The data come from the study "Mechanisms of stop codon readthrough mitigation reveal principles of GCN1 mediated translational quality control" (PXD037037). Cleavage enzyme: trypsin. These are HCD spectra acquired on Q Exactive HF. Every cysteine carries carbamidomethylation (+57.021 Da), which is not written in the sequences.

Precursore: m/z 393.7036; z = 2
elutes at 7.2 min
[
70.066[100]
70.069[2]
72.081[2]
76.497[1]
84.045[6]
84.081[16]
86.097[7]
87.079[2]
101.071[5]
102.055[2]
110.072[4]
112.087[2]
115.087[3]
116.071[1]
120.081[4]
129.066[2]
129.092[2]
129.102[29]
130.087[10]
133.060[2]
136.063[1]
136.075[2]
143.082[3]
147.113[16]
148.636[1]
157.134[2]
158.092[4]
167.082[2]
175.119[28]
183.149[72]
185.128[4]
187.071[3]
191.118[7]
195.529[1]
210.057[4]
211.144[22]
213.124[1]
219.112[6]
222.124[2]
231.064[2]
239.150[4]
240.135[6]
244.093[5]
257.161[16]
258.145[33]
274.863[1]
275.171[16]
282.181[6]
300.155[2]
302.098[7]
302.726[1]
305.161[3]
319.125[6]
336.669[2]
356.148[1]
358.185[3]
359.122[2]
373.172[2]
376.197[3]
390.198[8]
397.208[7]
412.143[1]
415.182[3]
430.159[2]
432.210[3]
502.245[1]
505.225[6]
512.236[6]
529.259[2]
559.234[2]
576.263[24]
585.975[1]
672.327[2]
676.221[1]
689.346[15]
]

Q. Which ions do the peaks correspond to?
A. y1 +K (147.113) | y2 +Q (275.171) | y3 +D (390.198) | y4 +D (505.225) | y5 +A (576.263) | y6 +L (689.346) | b2 +PL (211.144) | b3 +A (282.181) | b4 +D (397.208) | b5 +D (512.236) | y1-H2O (129.102) | y1-NH3 (130.087) | y2-H2O (257.161) | y2-NH3 (258.145) | y3-NH3 (373.172) | y5-NH3 (559.234) | y6-NH3 (672.327) | a2 (183.149) | int(LA-CO) (157.134) | int(LA) (185.128) | int(AD) (187.071) | int(DQ) (244.093) | int(LAD) (300.155) | int(ADD) (302.098) | int(DDQ) (359.122) | int(LADD) (415.182) | int(ADDQ) (430.159) | imm. P (70.066) | imm. Q-NH3 (84.045) | imm. K-NH3 (84.081) | imm. L/I (86.097) | imm. Q (101.071)

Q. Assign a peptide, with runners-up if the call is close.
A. PLADDQK (confidence 99%)

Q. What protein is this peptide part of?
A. Probable very-long-chain enoyl-CoA reductase art-1 (art-1, Q9N5Y2, Caenorhabditis elegans), residues 58 to 64.

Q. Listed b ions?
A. b2, b3, b4 and b5.

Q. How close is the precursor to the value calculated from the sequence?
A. The theoretical m/z is 393.7032, which gives an error of +0.9 ppm.